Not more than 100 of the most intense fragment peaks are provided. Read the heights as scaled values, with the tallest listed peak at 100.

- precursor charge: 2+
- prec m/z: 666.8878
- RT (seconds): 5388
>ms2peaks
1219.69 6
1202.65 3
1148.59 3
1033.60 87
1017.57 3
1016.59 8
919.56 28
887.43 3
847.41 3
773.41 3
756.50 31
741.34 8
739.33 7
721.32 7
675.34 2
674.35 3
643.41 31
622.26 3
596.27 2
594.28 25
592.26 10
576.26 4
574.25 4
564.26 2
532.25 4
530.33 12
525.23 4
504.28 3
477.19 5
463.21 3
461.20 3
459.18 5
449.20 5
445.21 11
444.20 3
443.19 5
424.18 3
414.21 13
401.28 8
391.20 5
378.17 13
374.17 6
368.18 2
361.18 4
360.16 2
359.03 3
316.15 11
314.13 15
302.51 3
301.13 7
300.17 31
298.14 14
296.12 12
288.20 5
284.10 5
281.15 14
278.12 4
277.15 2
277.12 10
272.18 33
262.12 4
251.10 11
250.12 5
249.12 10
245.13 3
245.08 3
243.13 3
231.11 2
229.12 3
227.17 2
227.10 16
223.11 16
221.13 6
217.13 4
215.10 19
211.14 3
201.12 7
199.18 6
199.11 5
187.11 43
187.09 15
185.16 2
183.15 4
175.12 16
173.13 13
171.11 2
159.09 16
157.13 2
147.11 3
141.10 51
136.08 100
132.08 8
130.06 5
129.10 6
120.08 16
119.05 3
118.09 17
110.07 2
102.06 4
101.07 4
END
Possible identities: {"LWNYLLELLR": "99%"}
PTMs: none
Theoretical neutral mass: 1331.7602 Da
Share of listed intensity explained: 45%
Bond coverage: 9 of 9
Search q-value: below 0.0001
Neutral mass: 1331.761 Da
Order not shown by the fragments: none
Peaks accounted for:
102.06,E immonium
136.08,Y immonium
159.09,W immonium
175.12,y1
199.18,LL-28 internal
227.17,LL internal
243.13,LE internal
250.12,NY-28 internal
272.18,a2
277.15,YL internal
278.12,NY internal
288.20,y2
300.17,b2
301.13,WN internal
391.20,NYL internal
401.28,y3
414.21,b3
504.28,NYLL internal
530.33,y4
643.41,y5
756.50,y6
919.56,y7
1033.60,y8
1202.65,y9-17
1219.69,y9
Apparently also in the isolation window: DVTFEFPESYV [z=2] - y1 118.09, b2 215.10, y2 281.15, b3 316.15, y3 368.18, b4 463.21, b5 592.26, y5 594.28, b6 739.33

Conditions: This sample is of Nasonia vitripennis origin. The protein sample was treated with trypsin for digestion. Acquisition instrument: Q Exactive HF.